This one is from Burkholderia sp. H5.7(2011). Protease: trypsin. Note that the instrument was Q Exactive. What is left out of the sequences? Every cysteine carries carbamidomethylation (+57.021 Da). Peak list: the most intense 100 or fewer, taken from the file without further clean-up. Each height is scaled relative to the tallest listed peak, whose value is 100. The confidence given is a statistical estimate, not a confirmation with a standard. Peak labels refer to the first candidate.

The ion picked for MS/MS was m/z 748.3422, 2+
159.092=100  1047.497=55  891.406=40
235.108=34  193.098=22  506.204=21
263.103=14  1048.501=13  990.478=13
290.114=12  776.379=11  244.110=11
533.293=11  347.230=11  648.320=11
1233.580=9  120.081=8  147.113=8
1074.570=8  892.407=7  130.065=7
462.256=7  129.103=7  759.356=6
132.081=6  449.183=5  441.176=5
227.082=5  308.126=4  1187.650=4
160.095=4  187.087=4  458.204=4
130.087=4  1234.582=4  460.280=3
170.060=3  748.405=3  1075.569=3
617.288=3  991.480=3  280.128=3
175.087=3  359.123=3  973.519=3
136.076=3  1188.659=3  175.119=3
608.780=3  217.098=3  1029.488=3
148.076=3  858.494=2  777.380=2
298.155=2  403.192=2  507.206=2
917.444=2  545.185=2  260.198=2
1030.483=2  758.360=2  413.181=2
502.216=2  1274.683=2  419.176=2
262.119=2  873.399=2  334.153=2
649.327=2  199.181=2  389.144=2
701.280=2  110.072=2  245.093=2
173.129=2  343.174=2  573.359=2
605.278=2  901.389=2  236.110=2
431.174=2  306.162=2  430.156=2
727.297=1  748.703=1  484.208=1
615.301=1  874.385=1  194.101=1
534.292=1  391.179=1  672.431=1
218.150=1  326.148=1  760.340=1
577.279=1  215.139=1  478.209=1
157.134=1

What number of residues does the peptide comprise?
13 amino acid residues.

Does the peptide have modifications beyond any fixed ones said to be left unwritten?
No, none.

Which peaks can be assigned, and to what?
147.113: y(1) +K | 260.198: y(2) +L | 347.230: y(3) +S | 462.256: y(4) +D | 533.293: y(5) +A | 648.320: y(6) +D | 776.379: y(7) +Q | 891.406: y(8) +D | 990.478: y(9) +V | 1047.497: y(10) +G | 1233.580: y(11) +W | 617.288: y(11)++ | 263.103: b(2) +DF | 449.183: b(3) +W | 506.204: b(4) +G | 605.278: b(5) +V | 129.103: y(1)-H2O | 130.087: y(1)-NH3 | 759.356: y(7)-NH3 | 873.399: y(8)-H2O | 874.385: y(8)-NH3 | 1029.488: y(10)-H2O | 608.780: y(11)-NH3++ | 245.093: b(2)-H2O | 431.174: b(3)-H2O | 235.108: a(2) | 478.209: a(4) | 577.279: a(5) | 244.110: internal WG | 306.162: internal FW-CO | 334.153: internal FW | 343.174: internal WGV | 359.123: internal DQD | 391.179: internal FWG | 430.156: internal DQDA | 458.204: internal WGVD | 120.081: imm F | 159.092: imm W | 160.095: imm W isotope | 236.110: a(2) isotope | 507.206: b(4) isotope | 534.292: y(5) isotope | 649.327: y(6) isotope | 777.380: y(7) isotope | 892.407: y(8) isotope | 991.480: y(9) isotope | 1030.483: y(10)-H2O isotope | 1048.501: y(10) isotope | 1234.582: y(11) isotope

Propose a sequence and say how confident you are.
DFWGVDQDADSLK
Estimated probability: 99%

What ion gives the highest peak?
m/z 159.092 is labelled imm W, which refers to the immonium ion of tryptophan.